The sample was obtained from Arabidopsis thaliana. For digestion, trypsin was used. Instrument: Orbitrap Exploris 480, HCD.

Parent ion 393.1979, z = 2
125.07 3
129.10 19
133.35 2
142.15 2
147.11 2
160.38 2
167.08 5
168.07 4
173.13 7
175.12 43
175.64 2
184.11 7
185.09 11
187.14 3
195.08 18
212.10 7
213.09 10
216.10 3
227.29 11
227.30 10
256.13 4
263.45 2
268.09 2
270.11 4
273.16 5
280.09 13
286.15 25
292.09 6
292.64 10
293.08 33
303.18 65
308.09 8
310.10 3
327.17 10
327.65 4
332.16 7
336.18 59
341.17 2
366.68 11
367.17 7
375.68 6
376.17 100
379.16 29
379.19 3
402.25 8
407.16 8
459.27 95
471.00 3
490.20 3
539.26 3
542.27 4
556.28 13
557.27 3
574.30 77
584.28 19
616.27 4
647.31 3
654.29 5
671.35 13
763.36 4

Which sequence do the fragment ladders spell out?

Neutral precursor mass: 784.381 Da, from m/z 393.1979 at charge 2+.

y ions in order from the C-terminus, measured from water plus a proton (19.018):
y1 175.12: +156.10 = R
y2 303.18: +128.06 = Q
y3 402.25: +99.07 = V
y4 459.27: +57.02 = G
y5 574.30: +115.03 = D
y6 671.35: +97.05 = P
Last y ion to MH+: 114.04 = N

The matched peptide reads NPDGVQR and has a calculated mass of 784.383 Da.

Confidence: 99%
Marked peaks: 175.12 [y1], 303.18 [y2], 402.25 [y3], 459.27 [y4], 574.30 [y5], 671.35 [y6], 336.18 [y6^2+], 212.10 [b2], 286.15 [y2-NH3], 556.28 [y5-H2O], 557.27 [y5-NH3], 327.17 [y6-H2O^2+], 195.08 [b2-NH3], 310.10 [b3-NH3], 184.11 [a2], 185.09 [int PD-CO], 213.09 [int PD], 270.11 [int PDG]